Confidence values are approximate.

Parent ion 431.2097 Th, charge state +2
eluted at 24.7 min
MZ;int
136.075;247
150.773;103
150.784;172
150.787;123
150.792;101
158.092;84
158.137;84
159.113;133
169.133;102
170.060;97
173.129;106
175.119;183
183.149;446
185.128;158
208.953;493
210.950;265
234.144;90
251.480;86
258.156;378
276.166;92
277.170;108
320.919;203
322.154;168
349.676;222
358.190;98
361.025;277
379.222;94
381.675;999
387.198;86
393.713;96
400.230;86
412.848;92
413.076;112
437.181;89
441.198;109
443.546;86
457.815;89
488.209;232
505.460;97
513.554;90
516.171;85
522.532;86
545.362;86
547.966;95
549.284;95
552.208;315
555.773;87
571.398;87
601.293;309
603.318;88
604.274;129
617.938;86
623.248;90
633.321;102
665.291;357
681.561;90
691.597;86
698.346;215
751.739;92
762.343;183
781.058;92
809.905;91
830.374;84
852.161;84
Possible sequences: {"VPIDDM[Oxidation]R": "high"}
Modified residues: oxidation on M6; Molecular formula: C35H60N10O13S; Monoisotopic mass: 860.4062 Da; Error: -1.6 ppm; Matched intensity: 39%; Cleavages seen: 6 of 6; Observed mass: 860.405 Da; Stretches of unproven order: none
Peak annotations:
158.09	y1-NH3
169.13	a2
175.12	y1
258.16	y2-CH4SO
322.15	y2
349.68	y6-CH4SO²⁺
381.68	y6²⁺
437.18	y3
441.20	int PIDD
488.21	y4-CH4SO
552.21	y4
601.29	y5-CH4SO
665.29	y5
698.35	y6-CH4SO
762.34	y6

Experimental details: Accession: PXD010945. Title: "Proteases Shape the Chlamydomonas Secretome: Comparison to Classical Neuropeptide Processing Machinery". The sample was taken from Chlamydomonas reinhardtii. Sample conditions: material: soluble secretome of mating gametes; extract: SDS-PAGE gel slice, tryptic digest. enzyme=trypsin. Instrument | Orbitrap Fusion.